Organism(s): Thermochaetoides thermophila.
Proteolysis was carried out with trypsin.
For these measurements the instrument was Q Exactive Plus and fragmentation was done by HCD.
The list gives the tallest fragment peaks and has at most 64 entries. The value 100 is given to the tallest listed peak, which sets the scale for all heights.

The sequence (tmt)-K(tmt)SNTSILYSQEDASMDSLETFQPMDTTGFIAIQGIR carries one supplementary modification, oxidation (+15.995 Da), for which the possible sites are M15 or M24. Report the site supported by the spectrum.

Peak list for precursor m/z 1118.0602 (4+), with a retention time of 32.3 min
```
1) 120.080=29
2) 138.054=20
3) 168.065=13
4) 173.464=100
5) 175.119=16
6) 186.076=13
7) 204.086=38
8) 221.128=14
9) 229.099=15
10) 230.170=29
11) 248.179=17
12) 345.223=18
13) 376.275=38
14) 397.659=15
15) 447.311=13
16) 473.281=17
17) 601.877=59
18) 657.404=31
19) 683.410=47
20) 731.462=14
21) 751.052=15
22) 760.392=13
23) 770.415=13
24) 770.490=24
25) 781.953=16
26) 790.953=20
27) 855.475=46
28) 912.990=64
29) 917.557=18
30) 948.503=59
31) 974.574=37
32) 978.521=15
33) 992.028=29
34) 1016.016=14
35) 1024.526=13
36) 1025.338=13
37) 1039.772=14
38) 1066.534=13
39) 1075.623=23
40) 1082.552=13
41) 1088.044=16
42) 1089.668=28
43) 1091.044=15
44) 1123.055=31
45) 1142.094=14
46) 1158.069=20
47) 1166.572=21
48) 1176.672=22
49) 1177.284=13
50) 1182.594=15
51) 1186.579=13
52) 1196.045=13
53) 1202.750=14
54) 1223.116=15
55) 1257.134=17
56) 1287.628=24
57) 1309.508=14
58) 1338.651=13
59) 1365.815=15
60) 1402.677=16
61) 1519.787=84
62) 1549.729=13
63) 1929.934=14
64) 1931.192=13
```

The residue carrying it is M15: (tmt)-K(tmt)SNTSILYSQEDASM(ox)DSLETFQPMDTTGFIAIQGIR. ion(s): b(16)(2+) at 1123.055, b(17)(2+) at 1166.572 and y(14) at 1519.787 | fits: M15 | does not fit: M24.

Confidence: 99%
Fragment assignments: 120.080 imm(F), 175.119 y(1), 229.099 int(PM), 230.170 cleaved tag, 345.223 y(3), 473.281 y(4), 601.877 b(7)(2+), 657.404 y(6), 683.410 b(8)(2+), 760.392 y(14)(2+), 770.490 y(7), 781.953 b(10)-H2O(2+), 790.953 b(10)(2+), 855.475 b(11)(2+), 912.990 b(12)(2+), 917.557 y(8), 948.503 b(13)(2+), 974.574 y(9), 992.028 b(14)(2+), 1075.623 y(10), 1089.668 b(6), 1123.055 b(16)(2+), 1158.069 b(17)-NH3(2+), 1166.572 b(17)(2+), 1176.672 y(11), 1202.750 b(7), 1223.116 b(18)(2+), 1287.628 b(19)(2+), 1365.815 b(8), 1402.677 b(21)-H2O(2+), 1519.787 y(14)